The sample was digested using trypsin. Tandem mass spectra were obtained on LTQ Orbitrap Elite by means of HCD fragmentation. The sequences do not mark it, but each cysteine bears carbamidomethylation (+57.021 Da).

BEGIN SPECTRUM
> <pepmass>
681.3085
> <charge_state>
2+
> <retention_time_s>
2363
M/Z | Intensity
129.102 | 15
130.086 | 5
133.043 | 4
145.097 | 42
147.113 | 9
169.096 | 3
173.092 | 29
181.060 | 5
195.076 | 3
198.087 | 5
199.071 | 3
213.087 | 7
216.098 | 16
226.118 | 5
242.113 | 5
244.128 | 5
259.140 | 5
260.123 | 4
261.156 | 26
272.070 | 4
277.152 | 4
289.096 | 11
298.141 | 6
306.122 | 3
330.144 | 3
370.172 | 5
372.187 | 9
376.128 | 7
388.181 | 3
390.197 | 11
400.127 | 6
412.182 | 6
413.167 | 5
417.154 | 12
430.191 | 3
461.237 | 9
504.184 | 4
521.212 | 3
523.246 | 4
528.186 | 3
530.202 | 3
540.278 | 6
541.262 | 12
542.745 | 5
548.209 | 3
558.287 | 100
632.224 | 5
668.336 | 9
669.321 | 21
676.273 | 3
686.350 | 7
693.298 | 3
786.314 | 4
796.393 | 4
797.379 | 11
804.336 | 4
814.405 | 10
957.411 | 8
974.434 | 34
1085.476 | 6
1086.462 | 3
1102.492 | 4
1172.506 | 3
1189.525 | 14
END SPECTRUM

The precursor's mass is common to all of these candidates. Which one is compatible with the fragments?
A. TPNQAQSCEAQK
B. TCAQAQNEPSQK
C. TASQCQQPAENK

Answer C: TASQCQQPAENK.

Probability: 0.99
Fragment assignments:
mz,ion
147.113,y1
261.156,y2
390.197,y3
461.237,y4
558.287,y5
686.350,y6
814.405,y7
974.434,y8
1102.492,y9
1189.525,y10
173.092,b2
260.123,b3
388.181,b4
548.209,b5
676.273,b6
804.336,b7
129.102,y1-H2O
130.086,y1-NH3
244.128,y2-NH3
372.187,y3-H2O
540.278,y5-H2O
541.262,y5-NH3
668.336,y6-H2O
669.321,y6-NH3
796.393,y7-H2O
797.379,y7-NH3
957.411,y8-NH3
1085.476,y9-NH3
542.745,y9-H2O(2+)
1172.506,y10-NH3
242.113,b3-H2O
370.172,b4-H2O
530.202,b5-H2O
786.314,b7-H2O
145.097,a2
169.096,internal-PA
198.087,internal-SQ-H2O
216.098,internal-SQ
226.118,internal-QP
289.096,internal-QC
298.141,internal-PAE
376.128,internal-SQC
412.182,internal-PAEN
417.154,internal-QCQ
504.184,internal-SQCQ
133.043,immonium C(cam)